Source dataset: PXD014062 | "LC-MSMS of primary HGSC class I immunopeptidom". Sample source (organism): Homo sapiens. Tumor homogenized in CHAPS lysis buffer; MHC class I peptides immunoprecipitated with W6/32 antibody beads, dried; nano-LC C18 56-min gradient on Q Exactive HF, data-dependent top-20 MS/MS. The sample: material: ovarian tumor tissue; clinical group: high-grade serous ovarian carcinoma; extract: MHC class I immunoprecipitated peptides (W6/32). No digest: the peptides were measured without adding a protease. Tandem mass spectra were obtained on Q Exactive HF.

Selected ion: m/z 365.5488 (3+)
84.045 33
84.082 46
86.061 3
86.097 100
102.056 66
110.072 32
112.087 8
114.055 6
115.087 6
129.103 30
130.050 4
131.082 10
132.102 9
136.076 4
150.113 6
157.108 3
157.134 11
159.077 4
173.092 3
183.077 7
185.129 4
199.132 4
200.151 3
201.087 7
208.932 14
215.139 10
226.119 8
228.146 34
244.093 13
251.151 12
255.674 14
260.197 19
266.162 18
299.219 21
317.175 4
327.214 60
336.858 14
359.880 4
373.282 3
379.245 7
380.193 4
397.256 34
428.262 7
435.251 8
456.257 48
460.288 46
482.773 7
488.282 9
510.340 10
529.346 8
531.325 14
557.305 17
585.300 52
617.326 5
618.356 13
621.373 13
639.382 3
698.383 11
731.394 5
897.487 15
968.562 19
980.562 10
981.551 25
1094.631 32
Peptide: RAVEELHKL, probability 99%
Molecular formula: C48H83N15O14; Error: +0.2 ppm; Intensity explained: 67%; Cleavages seen: 7 of 8; Protein match: Nucleoprotein TPR (TPR, P12270); Protein's organism: Homo sapiens; Measured neutral mass: 1093.625 Da
Annotated peaks: 132.102 [y1], 260.197 [y2], 397.256 [y3], 199.132 [y3++], 510.340 [y4], 255.674 [y4++], 639.382 [y5], 228.146 [b2], 327.214 [b3], 456.257 [b4], 585.300 [b5], 698.383 [b6], 379.245 [y3-H2O], 621.373 [y5-H2O], 200.151 [a2], 299.219 [a3], 428.262 [a4], 557.305 [a5], 1094.631 [precursor], 251.151 [internal-LH], 266.162 [internal-HK], 380.193 [internal-ELH], 84.045 [immonium E-H2O], 84.082 [immonium K-NH3], 86.097 [immonium L/I], 102.056 [immonium E], 110.072 [immonium H], 112.087 [immonium R-NH3]